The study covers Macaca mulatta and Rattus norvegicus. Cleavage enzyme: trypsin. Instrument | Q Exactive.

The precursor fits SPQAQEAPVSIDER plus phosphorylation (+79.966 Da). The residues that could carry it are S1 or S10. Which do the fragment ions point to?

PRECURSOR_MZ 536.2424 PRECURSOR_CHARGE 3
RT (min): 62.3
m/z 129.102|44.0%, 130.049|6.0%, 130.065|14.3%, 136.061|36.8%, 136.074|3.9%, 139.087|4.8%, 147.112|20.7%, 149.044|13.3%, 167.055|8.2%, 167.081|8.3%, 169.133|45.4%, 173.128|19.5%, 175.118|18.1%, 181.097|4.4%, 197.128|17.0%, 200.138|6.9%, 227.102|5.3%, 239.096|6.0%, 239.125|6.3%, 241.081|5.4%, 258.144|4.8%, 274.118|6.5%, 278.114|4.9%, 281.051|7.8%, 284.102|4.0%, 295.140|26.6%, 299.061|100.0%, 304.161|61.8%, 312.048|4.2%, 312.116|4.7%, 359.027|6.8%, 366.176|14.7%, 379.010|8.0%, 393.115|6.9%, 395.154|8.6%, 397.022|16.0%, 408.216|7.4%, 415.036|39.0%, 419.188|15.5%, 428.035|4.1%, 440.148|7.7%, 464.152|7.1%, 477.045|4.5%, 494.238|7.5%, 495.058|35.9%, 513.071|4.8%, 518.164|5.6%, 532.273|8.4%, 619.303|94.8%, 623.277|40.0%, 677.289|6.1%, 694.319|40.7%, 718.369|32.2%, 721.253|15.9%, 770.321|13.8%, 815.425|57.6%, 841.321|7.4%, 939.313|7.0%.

For y5 at 619.303, y6 at 718.369 and y7 at 815.425, S1 gives a match and placement on S10 gives none. S1 bears the modification, and the peptide is S(ph)PQAQEAPVSIDER.

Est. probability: 99%
Explained peaks:
mz,ion
619.303,y5
304.161,y2
815.425,y7
169.133,internal-PV-CO
694.319,b7-H3PO4
623.277,b6-H3PO4
718.369,y6
295.140,b3-H3PO4
175.118,y1
197.128,internal-PV
721.253,b6
419.188,y3
366.176,b4-H3PO4
532.273,y4
167.081,b2-H3PO4
494.238,b5-H3PO4
408.216,y7++
464.152,b4
393.115,b3